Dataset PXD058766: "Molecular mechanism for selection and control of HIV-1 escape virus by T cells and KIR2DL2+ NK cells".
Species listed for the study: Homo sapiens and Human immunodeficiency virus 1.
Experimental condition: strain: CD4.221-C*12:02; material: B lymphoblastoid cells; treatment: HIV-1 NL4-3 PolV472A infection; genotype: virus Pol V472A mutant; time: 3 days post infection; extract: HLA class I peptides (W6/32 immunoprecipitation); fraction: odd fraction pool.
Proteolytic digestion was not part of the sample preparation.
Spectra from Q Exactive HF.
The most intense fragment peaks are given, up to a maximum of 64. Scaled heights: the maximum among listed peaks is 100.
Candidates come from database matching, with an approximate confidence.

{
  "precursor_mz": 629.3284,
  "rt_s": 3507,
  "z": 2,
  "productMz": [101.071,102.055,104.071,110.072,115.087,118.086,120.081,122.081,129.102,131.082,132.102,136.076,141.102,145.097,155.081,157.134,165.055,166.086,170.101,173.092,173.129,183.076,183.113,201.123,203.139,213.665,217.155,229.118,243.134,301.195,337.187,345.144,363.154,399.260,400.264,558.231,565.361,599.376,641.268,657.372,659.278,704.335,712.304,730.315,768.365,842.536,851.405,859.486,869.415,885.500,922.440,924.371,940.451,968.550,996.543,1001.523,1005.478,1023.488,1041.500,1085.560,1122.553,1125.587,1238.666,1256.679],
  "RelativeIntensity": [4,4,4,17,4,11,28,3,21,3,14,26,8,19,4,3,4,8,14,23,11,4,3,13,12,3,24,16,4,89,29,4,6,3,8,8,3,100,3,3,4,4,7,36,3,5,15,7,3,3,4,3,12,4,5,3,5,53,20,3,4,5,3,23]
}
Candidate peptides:
1. TAFDSHAPLTVV, probability 99%
Calculated mass: 1256.6401 Da
Explained intensity: 50%
Bond coverage: 6 of 11
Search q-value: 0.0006
Source protein: Low-density lipoprotein receptor-related protein 12 (LRP12, Q9Y561)
Species: Homo sapiens
Order not fixed by the main ion series: T1-A2, F3-H6, P8-L9
Interpreted peaks: 110.072 = immonium H; 118.086 = y1; 120.081 = immonium F; 145.097 = a2; 155.081 = b2-H2O; 173.092 = b2; 173.129 = int(TV-CO); 183.113 = int(TV-H2O); 201.123 = int(TV); 217.155 = y2; 599.376 = y6; 641.268 = b6-H2O; 659.278 = b6; 712.304 = b7-H2O; 730.315 = b7; 922.440 = b9-H2O; 940.451 = b9; 1023.488 = b10-H2O; 1041.500 = b10; 1085.560 = y10; 1122.553 = b11-H2O